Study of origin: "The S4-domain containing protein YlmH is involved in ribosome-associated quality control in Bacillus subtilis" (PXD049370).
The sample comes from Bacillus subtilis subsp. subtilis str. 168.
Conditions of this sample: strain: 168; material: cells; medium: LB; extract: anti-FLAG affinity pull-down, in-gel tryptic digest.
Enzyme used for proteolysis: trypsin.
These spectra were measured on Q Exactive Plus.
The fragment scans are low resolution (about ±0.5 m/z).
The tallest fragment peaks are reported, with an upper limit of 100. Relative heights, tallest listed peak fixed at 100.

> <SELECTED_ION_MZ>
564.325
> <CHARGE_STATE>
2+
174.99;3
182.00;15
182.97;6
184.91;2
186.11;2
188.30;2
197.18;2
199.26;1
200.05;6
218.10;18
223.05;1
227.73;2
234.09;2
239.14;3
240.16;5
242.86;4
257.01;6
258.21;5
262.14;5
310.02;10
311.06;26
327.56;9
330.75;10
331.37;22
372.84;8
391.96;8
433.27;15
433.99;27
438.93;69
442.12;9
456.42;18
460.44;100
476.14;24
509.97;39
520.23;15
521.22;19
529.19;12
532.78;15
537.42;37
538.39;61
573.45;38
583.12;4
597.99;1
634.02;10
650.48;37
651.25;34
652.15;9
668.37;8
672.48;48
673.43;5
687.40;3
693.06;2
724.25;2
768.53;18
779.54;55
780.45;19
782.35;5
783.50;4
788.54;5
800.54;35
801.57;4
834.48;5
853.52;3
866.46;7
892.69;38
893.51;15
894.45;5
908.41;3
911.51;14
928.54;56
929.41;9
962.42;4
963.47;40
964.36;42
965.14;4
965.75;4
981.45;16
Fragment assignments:
- y2 +AK, 218.10
- y3 +L, 331.37
- y4 +E, 460.44
- y5 +I, 573.45
- y6 +V, 672.48
- y7 +Q, 800.54
- y8 +Q, 928.54
- b2 +QA, 200.05
- b4 +QQ, 456.42
- b6 +VI, 668.37
- b9 +ELA, 981.45
- y8-NH3, 911.51
- b2-H2O, 182.00
- b3-H2O, 310.02
- b3-NH3, 311.06
- b5-H2O, 537.42
- b6-H2O, 650.48
- b7-H2O, 779.54
- y6 iso1, 673.43
- y7 iso1, 801.57
- y8 iso1, 929.41
Ranking: {"QAQQVIELAK": "firm"}
Modifications: none | Calculated monoisotopic mass: 1126.6346 Da | Explained intensity: 46% | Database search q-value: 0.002 | From protein: Putative TrmH family tRNA/rRNA methyltransferase YacO (yacO, Q06753) | Protein's organism: Bacillus subtilis | Specificity: one end was not made by the enzyme | Order not fixed by the main ion series: Q1-A2